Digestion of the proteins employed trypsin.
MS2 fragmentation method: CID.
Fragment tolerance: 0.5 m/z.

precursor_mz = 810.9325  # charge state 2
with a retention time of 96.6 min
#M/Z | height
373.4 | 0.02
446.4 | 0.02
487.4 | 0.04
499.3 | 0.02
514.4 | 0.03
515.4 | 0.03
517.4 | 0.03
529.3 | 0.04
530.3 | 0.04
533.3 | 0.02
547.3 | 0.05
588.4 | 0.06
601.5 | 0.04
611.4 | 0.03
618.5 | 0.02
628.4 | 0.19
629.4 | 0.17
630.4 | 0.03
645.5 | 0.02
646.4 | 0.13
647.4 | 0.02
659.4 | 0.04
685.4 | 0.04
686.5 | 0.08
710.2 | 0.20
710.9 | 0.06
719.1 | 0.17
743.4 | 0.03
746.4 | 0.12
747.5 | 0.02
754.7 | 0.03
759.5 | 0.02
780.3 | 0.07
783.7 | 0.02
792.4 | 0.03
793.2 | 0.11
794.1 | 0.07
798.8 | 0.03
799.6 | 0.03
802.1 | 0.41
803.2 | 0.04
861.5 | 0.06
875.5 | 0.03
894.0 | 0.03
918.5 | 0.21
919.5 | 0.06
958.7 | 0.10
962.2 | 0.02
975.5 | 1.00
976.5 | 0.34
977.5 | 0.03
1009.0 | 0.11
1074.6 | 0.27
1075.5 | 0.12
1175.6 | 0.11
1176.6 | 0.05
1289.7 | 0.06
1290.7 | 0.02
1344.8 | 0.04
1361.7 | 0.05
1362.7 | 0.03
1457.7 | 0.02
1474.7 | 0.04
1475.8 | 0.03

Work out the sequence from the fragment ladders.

The precursor is at m/z 810.9325, its charge is 2+, and its neutral mass is 1619.850 Da.

From the C-terminus, the y series, with water plus one proton (19.018) as its origin:
y 373.4: +354.4 = an unresolved gap
y 487.4: +114.0 = N
y 588.4: +101.0 = T
y 659.4: +71.0 = A
y 746.4: +87.0 = S
y 861.5: +115.1 = D
y 918.5: +57.0 = G
y 975.5: +57.0 = G
y 1074.6: +99.1 = V
y 1175.6: +101.0 = T
y 1289.7: +114.1 = N
Remainder from the last y ion to MH+: 331.2 = an unresolved gap

b series, N-terminal residue first, counted from a proton (1.007):
b 446.4: +445.4 = an unresolved gap
b 547.3: +100.9 = T
b 646.4: +99.1 = V
b 875.5: +229.1 = a gap, perhaps D + N, or K/Q + T
b 1361.7: +486.2 = an unresolved gap
b 1474.7: +113.0 = L/I
Taking water and the last b ion from MH+ leaves 128.1 = K/Q

b 1361.7 plus y 373.4 differs from the neutral mass plus two protons by 113.2 = L/I

These steps get as far as [gap 331.2]NTVGGDSATNLL(K/Q), leaving the gaps open. L is written for L/I.

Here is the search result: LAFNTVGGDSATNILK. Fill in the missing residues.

The gap of 331.2 is LAF, calculated 331.190.
The peptide's calculated mass is 1619.852 Da.

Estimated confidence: 0.99
Interpreted peaks:
- y(3), 373.4
- y(4), 487.4
- y(5), 588.4
- y(6), 659.4
- y(7), 746.4
- y(8), 861.5
- y(9), 918.5
- y(10), 975.5
- y(11), 1074.6
- y(12), 1175.6
- y(13), 1289.7
- y(13)++, 645.5
- y(14)++, 719.1
- b(4), 446.4
- b(5), 547.3
- b(6), 646.4
- b(9), 875.5
- b(14), 1361.7
- b(15), 1474.7
- b(5)-H2O, 529.3
- b(6)-H2O, 628.4
- b(7)-H2O, 685.4
- b(7)-NH3, 686.5
- b(8)-NH3, 743.4
- b(15)-NH3, 1457.7
- precursor-H2O++, 802.1
- b(6) isotope, 647.4
- y(7) isotope, 747.5
- y(9) isotope, 919.5
- y(10) isotope, 976.5
- y(11) isotope, 1075.5
- y(12) isotope, 1176.6
- y(13) isotope, 1290.7
- b(14) isotope, 1362.7
- b(15) isotope, 1475.8